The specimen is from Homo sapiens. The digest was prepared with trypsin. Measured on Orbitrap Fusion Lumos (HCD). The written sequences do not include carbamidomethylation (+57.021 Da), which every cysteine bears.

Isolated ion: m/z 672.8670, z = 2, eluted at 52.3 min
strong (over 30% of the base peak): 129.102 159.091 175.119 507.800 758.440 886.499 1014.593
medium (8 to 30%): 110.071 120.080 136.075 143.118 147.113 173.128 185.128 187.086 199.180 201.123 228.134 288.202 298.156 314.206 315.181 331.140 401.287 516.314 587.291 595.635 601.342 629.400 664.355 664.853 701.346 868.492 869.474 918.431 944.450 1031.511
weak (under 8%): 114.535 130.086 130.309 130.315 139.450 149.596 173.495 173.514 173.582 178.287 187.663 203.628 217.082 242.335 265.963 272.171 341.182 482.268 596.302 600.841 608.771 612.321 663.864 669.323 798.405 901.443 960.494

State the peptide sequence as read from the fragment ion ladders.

For precursor m/z 672.8670 and charge 2+: neutral mass 1343.719 Da.

y ladder from the C-terminus, baseline water + proton = 19.018:
y1 175.119: +156.101 = R
y2 288.202: +113.083 = L/I
y3 401.287: +113.085 = L/I
y4 516.314: +115.027 = D
y5 629.400: +113.086 = L/I
y6 758.440: +129.040 = E
y7 886.499: +128.059 = Q
y8 1014.593: +128.094 = K
How far from the last y ion to MH+? 330.13 = a gap, not read here

Here is the b series, read from the N-terminus and starting from a proton (1.007):
b 331.140: +330.133 = a gap, not read here
b 587.291: +256.151 = a gap (could be K + Q, in either order)
b 944.450: +357.159 = a gap, not read here
Final b -> MH+ less water: 382.27 = a gap, not read here

Sequence with mass gaps: <330.133>KQELDLLR. Mass does not tell L from I, so L stands for either.

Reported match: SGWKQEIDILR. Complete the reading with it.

The gap of 330.133 is SGW, calculated 330.133.
Calculated mass 1343.720 Da; observed 1343.719 Da.

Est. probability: 99%
Peak assignments: 175.119 y1, 288.202 y2, 401.287 y3, 516.314 y4, 629.400 y5, 758.440 y6, 886.499 y7, 1014.593 y8, 507.800 y8(2+), 600.841 y9(2+), 331.140 b3, 587.291 b5, 944.450 b8, 868.492 y7-18, 869.474 y7-17, 663.864 precursor-18(2+), 664.355 precursor-17(2+), 315.181 internal WK, 159.091 Imm-W, 664.853 precursor-17(2+) isotope